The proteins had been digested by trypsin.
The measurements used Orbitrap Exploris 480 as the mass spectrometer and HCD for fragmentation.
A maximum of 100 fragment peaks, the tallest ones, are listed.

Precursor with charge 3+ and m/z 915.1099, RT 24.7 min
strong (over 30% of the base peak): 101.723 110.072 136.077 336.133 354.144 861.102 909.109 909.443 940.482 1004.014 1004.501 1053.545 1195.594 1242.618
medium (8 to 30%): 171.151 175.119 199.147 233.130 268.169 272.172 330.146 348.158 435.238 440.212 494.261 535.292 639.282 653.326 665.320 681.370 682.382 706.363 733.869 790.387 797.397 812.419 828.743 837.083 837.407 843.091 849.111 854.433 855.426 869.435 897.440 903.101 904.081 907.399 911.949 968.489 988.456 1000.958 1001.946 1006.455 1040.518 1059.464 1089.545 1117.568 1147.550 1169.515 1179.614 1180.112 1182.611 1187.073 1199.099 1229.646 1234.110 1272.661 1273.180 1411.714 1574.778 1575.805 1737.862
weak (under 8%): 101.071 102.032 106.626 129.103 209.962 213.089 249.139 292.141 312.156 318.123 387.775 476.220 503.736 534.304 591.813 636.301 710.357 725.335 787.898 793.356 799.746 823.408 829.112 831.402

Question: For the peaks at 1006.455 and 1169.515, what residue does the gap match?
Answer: Difference 163.060, in line with tyrosine (Y) (residue mass 163.063).

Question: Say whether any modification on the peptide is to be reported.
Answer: The answer is no.

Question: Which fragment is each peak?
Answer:
175.119  y1
272.172  y2
435.238  y3
534.304  y4
681.370  y5
812.419  y6
940.482  y7
1182.611  y9
591.813  y9(2+)
1411.714  y12
706.363  y12(2+)
1574.778  y13
787.898  y13(2+)
1737.862  y14
869.435  y14(2+)
1089.545  y18(2+)
1195.594  y20(2+)
797.397  y20(3+)
354.144  b3
793.356  b7
907.399  b8
1006.455  b9
503.736  b9(2+)
1169.515  b10
1187.073  y20-17(2+)
336.133  b3-18
988.456  b9-18
909.109  parent-18(3+)
909.443  parent-17(3+)
213.089  internal PD
312.156  internal PDV
653.326  internal PDVQNV
101.071  imm. Q
110.072  imm. H
136.077  imm. Y

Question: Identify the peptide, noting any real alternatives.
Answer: ESHPDVQNVYYGTANKQMFVYPR [firm, 99%]